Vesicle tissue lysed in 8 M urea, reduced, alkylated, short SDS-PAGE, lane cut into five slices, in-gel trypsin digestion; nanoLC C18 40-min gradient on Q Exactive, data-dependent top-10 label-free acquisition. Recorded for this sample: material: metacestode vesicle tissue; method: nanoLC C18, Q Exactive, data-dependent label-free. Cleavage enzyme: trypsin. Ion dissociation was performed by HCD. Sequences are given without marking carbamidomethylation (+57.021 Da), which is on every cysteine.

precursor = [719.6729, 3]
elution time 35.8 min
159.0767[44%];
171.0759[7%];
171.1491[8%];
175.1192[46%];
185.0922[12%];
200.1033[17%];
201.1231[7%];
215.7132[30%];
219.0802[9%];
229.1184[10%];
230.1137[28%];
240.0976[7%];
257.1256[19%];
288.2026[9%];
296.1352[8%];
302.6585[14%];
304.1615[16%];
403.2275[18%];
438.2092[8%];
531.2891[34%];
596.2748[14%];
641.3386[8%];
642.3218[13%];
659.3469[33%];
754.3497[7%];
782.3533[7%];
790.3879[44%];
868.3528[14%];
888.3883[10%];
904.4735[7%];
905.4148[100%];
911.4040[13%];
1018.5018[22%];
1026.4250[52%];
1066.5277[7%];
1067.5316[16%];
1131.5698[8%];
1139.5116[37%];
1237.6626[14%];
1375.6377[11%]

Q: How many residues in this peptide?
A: The peptide is 19 residues long.

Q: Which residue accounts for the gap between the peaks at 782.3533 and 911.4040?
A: The match is glutamate (E): gap 129.0507, residue mass 129.0426.

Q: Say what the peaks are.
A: 905.41 = y7+, 1026.43 = b10+, 175.12 = y1+, 790.39 = y6+, 159.08 = b2+, 1139.51 = b11+, 531.29 = y4+, 659.35 = y5+, 230.11 = b3+, 1018.50 = y8+, 257.13 = int QQ, 403.23 = y3+, 304.16 = y2+, 596.27 = b7+, 911.40 = b9+, 642.32 = y5-NH3+, 1375.64 = y11+, 229.12 = int DL, 888.39 = y7-NH3+, 1131.57 = y9+, 296.14 = int TGH, 641.34 = y5-H2O+, 782.35 = b8+, 201.12 = int DL-CO

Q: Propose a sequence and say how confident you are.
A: SAAATGHWEDLIDMQQVER
Confidence: confident

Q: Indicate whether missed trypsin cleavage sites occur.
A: There are none.

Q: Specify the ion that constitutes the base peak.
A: m/z 905.4148: y7+, the last 7 residues (DMQQVER), charge 1+.

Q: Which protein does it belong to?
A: Annexin (EmuJ_000041300, A0A087VX61), residues 167 to 185.

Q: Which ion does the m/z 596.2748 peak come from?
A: The peak at m/z 596.2748 comes from b7+, that is, the first 7 residues (SAAATGH), charge 1+.